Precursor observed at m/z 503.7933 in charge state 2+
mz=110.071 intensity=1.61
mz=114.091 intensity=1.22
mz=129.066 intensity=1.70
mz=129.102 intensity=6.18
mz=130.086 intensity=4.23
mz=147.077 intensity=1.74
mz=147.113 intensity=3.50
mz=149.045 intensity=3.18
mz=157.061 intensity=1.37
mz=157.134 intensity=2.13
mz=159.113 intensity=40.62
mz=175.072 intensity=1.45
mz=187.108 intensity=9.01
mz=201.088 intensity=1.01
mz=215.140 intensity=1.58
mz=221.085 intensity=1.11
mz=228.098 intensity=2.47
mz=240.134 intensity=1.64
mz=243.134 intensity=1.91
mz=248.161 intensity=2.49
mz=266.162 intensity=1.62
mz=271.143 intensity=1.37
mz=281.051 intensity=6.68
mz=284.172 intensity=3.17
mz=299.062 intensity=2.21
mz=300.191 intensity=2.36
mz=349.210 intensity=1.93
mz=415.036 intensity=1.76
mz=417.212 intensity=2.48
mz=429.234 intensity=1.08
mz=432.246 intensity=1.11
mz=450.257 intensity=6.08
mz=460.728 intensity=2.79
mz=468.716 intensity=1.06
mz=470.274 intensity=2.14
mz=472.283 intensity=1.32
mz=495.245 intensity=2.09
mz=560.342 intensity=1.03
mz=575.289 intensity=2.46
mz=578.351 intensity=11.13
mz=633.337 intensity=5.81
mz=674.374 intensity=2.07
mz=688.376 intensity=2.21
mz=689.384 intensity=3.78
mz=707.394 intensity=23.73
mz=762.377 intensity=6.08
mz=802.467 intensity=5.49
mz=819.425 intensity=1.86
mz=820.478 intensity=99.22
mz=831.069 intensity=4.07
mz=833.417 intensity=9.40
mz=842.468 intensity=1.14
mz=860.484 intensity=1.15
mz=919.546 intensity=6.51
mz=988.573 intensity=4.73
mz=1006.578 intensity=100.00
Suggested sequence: SVLEKTTTK
Certainty: 99%
Other possibilities: nothing close
Modifications: none
Explained intensity: 79%
Backbone bonds with an ion: 8 of 8
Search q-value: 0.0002
From protein: Soluble scavenger receptor cysteine-rich domain-containing protein SSC5D (SSC5D, A1L4H1)
Protein positions: 611-619
Measured neutral mass: 1005.572 Da
Order not fixed by the main ion series: none
Identified fragments: 147.113 is y1, 248.161 is y2, 349.210 is y3, 450.257 is y4, 578.351 is y5, 707.394 is y6, 820.478 is y7, 919.546 is y8, 187.108 is b2, 300.191 is b3, 429.234 is b4, 129.102 is y1-H2O, 130.086 is y1-NH3, 432.246 is y4-H2O, 560.342 is y5-H2O, 689.384 is y6-H2O, 802.467 is y7-H2O, 842.468 is b8-H2O, 159.113 is a2, 1006.578 is precursor, 215.140 is internal LE-CO, 243.134 is internal LE
Probably mixed in: SSAEYSVHK (2+), giving 175.072 is b2, 284.172 is y2, 470.274 is y4, 633.337 is y5, 762.377 is y6, 833.417 is y7

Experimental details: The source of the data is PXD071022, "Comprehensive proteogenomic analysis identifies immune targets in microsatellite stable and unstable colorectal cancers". Taxon: Homo sapiens. Experimental condition: material: primary tumor tissue (colon); clinical group: colorectal adenocarcinoma; extract: HLA class I peptides (W6/32 immunoprecipitation). Enzyme field: none; sample not digested. Data were collected on Orbitrap Ascend.